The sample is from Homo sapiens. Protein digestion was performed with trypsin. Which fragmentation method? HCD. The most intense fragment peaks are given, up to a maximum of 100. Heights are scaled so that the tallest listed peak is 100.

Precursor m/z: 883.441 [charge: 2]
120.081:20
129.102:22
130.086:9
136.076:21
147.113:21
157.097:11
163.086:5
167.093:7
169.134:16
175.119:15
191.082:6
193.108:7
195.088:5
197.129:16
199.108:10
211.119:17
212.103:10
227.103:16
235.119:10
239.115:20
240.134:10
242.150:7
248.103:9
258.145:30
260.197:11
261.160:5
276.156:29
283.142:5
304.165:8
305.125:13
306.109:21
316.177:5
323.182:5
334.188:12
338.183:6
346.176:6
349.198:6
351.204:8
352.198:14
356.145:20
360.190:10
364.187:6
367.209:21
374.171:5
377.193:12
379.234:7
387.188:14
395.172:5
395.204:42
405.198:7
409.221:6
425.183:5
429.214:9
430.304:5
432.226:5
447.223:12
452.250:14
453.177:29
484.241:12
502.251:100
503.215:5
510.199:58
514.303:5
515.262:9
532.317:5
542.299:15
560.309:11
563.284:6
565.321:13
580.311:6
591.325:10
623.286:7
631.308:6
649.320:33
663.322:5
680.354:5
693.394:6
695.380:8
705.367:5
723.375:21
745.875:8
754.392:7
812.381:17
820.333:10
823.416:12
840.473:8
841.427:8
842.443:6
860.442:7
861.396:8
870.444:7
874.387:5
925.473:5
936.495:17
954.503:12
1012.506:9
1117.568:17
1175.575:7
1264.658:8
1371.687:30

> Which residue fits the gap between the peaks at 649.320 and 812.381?
The peaks are 163.061 apart, matching tyrosine (Y) with residue mass 163.063.

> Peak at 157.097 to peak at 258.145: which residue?
The gap amounts to 101.048; the matching residue is threonine (T) at residue mass 101.048.

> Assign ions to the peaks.
120.081 → imm F
129.102 → a1
130.086 → y1-NH3
136.076 → imm Y
147.113 → y1
157.097 → b1
169.134 → internal PV-CO
197.129 → internal PV
199.108 → internal PE-CO
211.119 → internal TH-CO
227.103 → internal PE
235.119 → internal HP
239.115 → internal TH
240.134 → b2-H2O
258.145 → b2
276.156 → y2
334.188 → internal HPV
346.176 → internal YSL-H2O
356.145 → internal PEE
360.190 → internal PVY
364.187 → internal YSL
367.209 → a3
374.171 → internal FPE
377.193 → b3-H2O
387.188 → y3-H2O
395.204 → b3
405.198 → y3
447.223 → internal PVYS
484.241 → y4-H2O
502.251 → y4
503.215 → internal FPEE
560.309 → internal PVYSL
591.325 → b5
631.308 → y5-H2O
649.320 → y5
723.375 → internal PVYSLY
745.875 → b12^2
754.392 → b6
812.381 → y6
823.416 → b7-H2O
841.427 → b7
925.473 → y7
936.495 → b8-H2O
954.503 → b8
1012.506 → y8
1117.568 → b9
1175.575 → y9
1371.687 → y11

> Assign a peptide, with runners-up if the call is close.
[+43.0058]-ITHPVYSLYFPEEK
Probability: 99%